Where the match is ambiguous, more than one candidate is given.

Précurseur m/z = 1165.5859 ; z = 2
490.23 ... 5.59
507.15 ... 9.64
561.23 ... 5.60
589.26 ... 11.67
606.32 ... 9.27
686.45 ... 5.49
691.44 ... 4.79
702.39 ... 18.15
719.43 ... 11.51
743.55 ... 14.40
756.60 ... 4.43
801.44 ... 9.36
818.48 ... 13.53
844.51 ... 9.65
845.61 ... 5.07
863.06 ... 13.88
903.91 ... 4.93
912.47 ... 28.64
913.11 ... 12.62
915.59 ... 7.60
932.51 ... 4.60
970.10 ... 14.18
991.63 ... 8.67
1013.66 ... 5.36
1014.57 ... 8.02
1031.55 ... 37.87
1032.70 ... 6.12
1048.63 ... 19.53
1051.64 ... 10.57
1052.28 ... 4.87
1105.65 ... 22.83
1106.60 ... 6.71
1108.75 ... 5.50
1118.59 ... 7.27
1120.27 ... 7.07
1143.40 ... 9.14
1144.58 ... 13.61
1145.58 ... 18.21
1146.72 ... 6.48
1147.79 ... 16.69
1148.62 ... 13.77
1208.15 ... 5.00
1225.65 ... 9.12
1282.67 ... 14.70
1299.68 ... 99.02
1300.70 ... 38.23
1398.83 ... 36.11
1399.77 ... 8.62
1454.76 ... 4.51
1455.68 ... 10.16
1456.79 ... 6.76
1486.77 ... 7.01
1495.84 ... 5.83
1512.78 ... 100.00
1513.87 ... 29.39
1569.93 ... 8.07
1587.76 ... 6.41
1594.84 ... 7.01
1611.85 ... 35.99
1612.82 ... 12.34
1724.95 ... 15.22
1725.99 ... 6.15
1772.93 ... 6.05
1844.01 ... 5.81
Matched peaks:
  686.45 y6
  743.55 y7
  844.51 y8
  991.63 y9
  1048.63 y10
  1105.65 y11
  1299.68 y13
  1398.83 y14
  1512.78 y15
  1611.85 y16
  1724.95 y17
  863.06 y17++
  912.47 y18++
  970.10 y19++
  1051.64 y20++
  1108.75 y21++
  507.15 b4
  606.32 b5
  719.43 b6
  818.48 b7
  932.51 b8
  1031.55 b9
  1225.65 b11
  1282.67 b12
  1486.77 b14
  1587.76 b15
  1772.93 b17
  1844.01 b18
  1144.58 y12-H2O
  1145.58 y12-NH3
  1495.84 y15-NH3
  1594.84 y16-NH3
  490.23 b4-NH3
  589.26 b5-NH3
  702.39 b6-NH3
  801.44 b7-NH3
  915.59 b8-NH3
  1013.66 b9-H2O
  1014.57 b9-NH3
  691.44 a6
  845.61 y8 isotope
  1032.70 b9 isotope
  1106.60 y11 isotope
  1146.72 y12-NH3 isotope
  1300.70 y13 isotope
  1399.77 y14 isotope
  1513.87 y15 isotope
  1612.82 y16 isotope
  1725.99 y17 isotope
Putative peptide: (+57.02)-GNYDVLVNVHGGGFTGQAQAIR
Estimated confidence: possible, 50%
Could also be: something else - possible, 50%

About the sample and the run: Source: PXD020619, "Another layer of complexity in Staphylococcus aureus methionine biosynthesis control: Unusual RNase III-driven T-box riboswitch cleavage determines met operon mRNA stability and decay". The sample was obtained from Staphylococcus aureus subsp. aureus str. Newman. Conditions of this sample: strain: Newman; material: cells; medium: chemically defined medium without methionine; treatment: methionine addition after methionine deprivation; dose: 10 mM methionine; time: 60 min after methionine addition; method: Orbitrap Elite, label-free. Proteins were subjected to digestion with trypsin. Ion dissociation was performed by CID. Fragments were measured at unit resolution, so match them within 0.5 m/z.